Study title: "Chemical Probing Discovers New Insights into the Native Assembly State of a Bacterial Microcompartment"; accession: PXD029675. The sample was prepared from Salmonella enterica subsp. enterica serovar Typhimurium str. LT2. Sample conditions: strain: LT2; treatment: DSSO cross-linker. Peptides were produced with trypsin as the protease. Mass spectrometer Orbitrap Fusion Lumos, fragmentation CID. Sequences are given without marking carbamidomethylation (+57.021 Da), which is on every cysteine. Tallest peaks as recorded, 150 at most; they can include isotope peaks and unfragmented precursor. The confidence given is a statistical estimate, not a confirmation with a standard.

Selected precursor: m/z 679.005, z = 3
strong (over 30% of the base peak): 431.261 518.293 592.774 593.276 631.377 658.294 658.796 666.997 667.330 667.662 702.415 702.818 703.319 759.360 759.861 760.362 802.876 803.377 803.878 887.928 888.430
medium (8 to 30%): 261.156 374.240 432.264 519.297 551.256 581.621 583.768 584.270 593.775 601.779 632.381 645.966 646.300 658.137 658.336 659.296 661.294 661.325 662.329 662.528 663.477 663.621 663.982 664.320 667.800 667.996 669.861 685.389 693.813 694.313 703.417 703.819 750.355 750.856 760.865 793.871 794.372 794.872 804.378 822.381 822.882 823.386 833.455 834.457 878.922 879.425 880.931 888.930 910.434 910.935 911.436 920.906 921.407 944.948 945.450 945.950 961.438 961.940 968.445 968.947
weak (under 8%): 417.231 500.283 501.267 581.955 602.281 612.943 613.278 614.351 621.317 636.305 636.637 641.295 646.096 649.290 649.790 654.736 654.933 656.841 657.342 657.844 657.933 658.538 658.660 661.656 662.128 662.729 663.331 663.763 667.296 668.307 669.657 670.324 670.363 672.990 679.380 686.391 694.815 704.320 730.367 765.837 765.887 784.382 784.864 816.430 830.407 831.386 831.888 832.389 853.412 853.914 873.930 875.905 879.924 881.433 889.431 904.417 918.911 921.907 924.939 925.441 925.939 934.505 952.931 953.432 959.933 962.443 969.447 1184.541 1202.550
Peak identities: y(2) +NK = 261.156, y(3) +I = 374.240, y(4) +G = 431.261, y(5) +S = 518.293, y(6) +L = 631.377, y(7) +A = 702.415, y(8) +M = 833.455, y(8)^2 = 417.231, y(9) +T = 934.505, b(5) = 621.317, b(6) +Y = 784.382, b(9)^2 +TDT = 551.256, b(10) +T = 1202.550, b(10)^2 = 601.779, b(11)^2 +M = 667.296, b(12)^2 +A = 702.818, b(13)^2 +L = 759.360, b(14)^2 +S = 802.876, b(15)^2 +G = 831.386, b(16)^2 +I = 887.928, b(17)^2 +N = 944.948, y(5)-H2O = 500.283, y(5)-NH3 = 501.267, y(6)-NH3 = 614.351, y(7)-NH3 = 685.389, y(8)-NH3 = 816.430, b(10)-H2O = 1184.541, b(10)-H2O^2 = 592.774, b(11)-H2O^2 = 658.294, b(12)-H2O^2 = 693.813, b(13)-H2O^2 = 750.355, b(14)-H2O^2 = 793.871, b(15)-H2O^2 = 822.381, b(16)-H2O^2 = 878.922, y(4)+i = 432.264, y(5)+i = 519.297, b(10)-H2O^2+i = 593.276, b(10)-H2O^2+2i = 593.775, b(10)^2+i = 602.281, y(6)+i = 632.381, y(7)-NH3+i = 686.391, b(12)-H2O^2+i = 694.313, b(12)-H2O^2+2i = 694.815, b(12)^2+i = 703.319, y(7)+i = 703.417, b(12)^2+2i = 703.819, b(12)^2+3i = 704.320, b(13)-H2O^2+i = 750.856, b(13)^2+i = 759.861, b(13)^2+2i = 760.362, b(13)^2+3i = 760.865, b(14)-H2O^2+i = 794.372, b(14)-H2O^2+2i = 794.872, b(14)^2+i = 803.377, b(14)^2+2i = 803.878, b(14)^2+3i = 804.378, b(15)-H2O^2+i = 822.882, b(15)-H2O^2+2i = 823.386, b(15)^2+i = 831.888, b(15)^2+2i = 832.389, y(8)+i = 834.457, b(16)-H2O^2+i = 879.425, b(16)-H2O^2+2i = 879.924, b(16)^2+i = 888.430, b(16)^2+2i = 888.930, b(16)^2+3i = 889.431, b(17)^2+i = 945.450, b(17)^2+2i = 945.950
Sequences that fit:
* HPCIIYTDTTMALSGINK | high, 98%
Formula: C88H143N23O28S2; Calculated mass: 2033.9914 Da; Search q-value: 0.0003; Stretches of unproven order: H1-I5, T7-T9